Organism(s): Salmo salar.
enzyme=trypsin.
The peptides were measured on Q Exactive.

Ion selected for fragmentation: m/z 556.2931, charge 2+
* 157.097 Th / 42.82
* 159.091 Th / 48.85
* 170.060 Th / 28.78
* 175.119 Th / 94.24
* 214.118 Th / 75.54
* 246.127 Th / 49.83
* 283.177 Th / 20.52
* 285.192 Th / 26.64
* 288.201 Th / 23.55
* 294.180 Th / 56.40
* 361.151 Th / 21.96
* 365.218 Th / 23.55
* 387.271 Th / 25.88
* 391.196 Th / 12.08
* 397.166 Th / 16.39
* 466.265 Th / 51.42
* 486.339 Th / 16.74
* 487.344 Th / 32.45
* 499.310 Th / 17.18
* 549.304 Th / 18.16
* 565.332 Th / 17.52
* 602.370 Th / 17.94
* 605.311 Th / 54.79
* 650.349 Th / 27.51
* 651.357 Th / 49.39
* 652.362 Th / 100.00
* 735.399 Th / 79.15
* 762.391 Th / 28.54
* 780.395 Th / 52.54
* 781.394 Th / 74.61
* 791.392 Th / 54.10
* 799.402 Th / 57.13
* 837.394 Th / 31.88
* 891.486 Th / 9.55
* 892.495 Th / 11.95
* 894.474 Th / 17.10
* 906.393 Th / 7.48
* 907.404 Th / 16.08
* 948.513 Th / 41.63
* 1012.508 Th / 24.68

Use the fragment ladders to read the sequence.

Charge 2+ and m/z 556.2931 put the neutral mass of the precursor at 1110.572 Da.

The y ladder begins at 19.018 (water plus a proton) and is read from the C-terminus:
y2 294.180: +275.162 = possibly F + K
y3 365.218: +71.038 = A
y4 466.265: +101.047 = T
y5 565.332: +99.067 = V
y6 652.362: +87.030 = S
y7 799.402: +147.040 = M(+15.99)
y 1012.508: +213.106 = possibly G + R, or N + V
From the last y ion up to MH+: 99.07 = V

b series | from N-terminus | start H+ (1.007):
b 157.097: +156.090 = possibly R, or G + V
b 214.118: +57.021 = G

From b 157.097, y 1012.508 and the neutral mass: 57.02 = G
From b 214.118, y 799.402 and the neutral mass: 99.07 = V

Result: VGGVM(+15.99)SVTA[275.162 Da], incomplete where a mass is shown.

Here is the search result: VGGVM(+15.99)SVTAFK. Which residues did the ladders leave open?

275.162 = FK (calculated 275.163)
Total: 1110.574 Da calculated, 1110.572 Da from the precursor.

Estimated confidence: confident
Fragment matches:
652.362	y6
735.399	y7-CH4SO
214.118	b3
781.394	y7-H2O
799.402	y7
294.180	y2
466.265	y4
157.097	b2
948.513	y10-CH4SO
1012.508	y10
365.218	y3
361.151	internal GGVM(+15.99)
565.332	y5
391.196	y7-H2O(2+)